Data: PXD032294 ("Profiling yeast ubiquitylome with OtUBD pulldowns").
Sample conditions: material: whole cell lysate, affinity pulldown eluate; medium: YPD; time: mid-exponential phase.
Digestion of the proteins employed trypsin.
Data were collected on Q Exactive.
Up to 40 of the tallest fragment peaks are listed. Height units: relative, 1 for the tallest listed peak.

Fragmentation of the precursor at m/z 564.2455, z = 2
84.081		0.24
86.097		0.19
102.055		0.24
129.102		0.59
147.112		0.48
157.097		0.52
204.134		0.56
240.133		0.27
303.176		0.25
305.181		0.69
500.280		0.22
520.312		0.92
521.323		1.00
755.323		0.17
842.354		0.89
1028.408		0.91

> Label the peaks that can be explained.
147.112 = y(1); 755.323 = y(6); 842.354 = y(7); 1028.408 = y(9); 157.097 = b(2); 129.102 = a(2); 84.081 = K-NH3 immonium; 102.055 = E immonium

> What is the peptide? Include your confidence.
VGESQDSYDK
Reliability: 99%
Close rivals: none

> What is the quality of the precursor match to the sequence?
The m/z calculates to 564.2462, so the error is -1.2 ppm.